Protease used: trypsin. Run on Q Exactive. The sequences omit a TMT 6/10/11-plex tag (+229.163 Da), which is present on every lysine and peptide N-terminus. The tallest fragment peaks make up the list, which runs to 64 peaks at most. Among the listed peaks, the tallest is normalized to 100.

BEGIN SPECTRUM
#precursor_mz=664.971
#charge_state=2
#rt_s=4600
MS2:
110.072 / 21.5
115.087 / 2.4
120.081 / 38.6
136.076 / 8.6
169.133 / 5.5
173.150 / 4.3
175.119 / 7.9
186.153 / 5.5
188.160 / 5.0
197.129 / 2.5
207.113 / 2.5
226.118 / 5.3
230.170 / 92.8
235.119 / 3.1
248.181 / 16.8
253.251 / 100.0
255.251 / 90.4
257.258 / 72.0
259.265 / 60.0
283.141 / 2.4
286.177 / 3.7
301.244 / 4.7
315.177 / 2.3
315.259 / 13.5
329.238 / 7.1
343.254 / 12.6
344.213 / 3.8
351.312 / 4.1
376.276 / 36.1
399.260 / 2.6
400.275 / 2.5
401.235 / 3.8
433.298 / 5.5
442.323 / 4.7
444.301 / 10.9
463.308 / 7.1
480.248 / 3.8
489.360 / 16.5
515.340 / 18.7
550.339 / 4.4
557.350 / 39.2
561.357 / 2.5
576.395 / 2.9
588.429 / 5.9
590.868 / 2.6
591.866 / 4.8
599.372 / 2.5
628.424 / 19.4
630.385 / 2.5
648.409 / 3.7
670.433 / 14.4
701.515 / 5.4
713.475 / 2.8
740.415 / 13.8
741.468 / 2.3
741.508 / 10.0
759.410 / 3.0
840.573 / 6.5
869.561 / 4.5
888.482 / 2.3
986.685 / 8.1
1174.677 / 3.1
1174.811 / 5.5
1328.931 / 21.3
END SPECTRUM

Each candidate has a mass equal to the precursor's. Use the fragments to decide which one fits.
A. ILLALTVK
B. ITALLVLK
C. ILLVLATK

B (ITALLVLK).

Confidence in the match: near certain
Ion assignments:
230.170 → whole tag
315.259 → a1
343.254 → b1
376.276 → y1
444.301 → b2
489.360 → y2
515.340 → b3
588.429 → y3
628.424 → b4
701.515 → y4
741.508 → b5
840.573 → b6
986.685 → y7
1328.931 → precursor